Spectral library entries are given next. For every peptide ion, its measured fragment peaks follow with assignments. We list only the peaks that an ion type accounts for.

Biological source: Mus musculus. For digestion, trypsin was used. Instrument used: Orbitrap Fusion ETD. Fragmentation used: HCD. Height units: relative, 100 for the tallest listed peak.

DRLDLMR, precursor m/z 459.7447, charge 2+
Masse 158.09, Int. 26 [y1-NH3]
Masse 175.12, Int. 82 [y1]
Masse 201.12, Int. 14 [internal-LD-CO]
Masse 229.12, Int. 6 [internal-LD]
Masse 255.11, Int. 43 [b2-NH3]
Masse 272.14, Int. 14 [b2]
Masse 289.13, Int. 14 [y2-NH3]
Masse 306.16, Int. 11 [y2]
Masse 368.19, Int. 10 [b3-NH3]
Masse 385.22, Int. 22 [b3]
Masse 393.72, Int. 20 [y6-NH3^2]
Masse 402.23, Int. 100 [y6^2]
Masse 419.24, Int. 68 [y3]
Masse 450.74, Int. 5 [parent-H2O^2]
Masse 451.23, Int. 16 [parent-NH3^2]
Masse 483.22, Int. 10 [b4-NH3]
Masse 498.30, Int. 10 [internal-RLDL]
Masse 500.25, Int. 98 [b4]
Masse 534.27, Int. 46 [y4]
Masse 585.34, Int. 5 [a5]
Masse 613.33, Int. 48 [b5]
Masse 629.34, Int. 8 [y5-H2O]
Masse 647.35, Int. 67 [y5]
Masse 716.38, Int. 20 [a6]
Masse 744.38, Int. 27 [b6]
Masse 786.43, Int. 5 [y6-NH3]
Chance of being right: 98%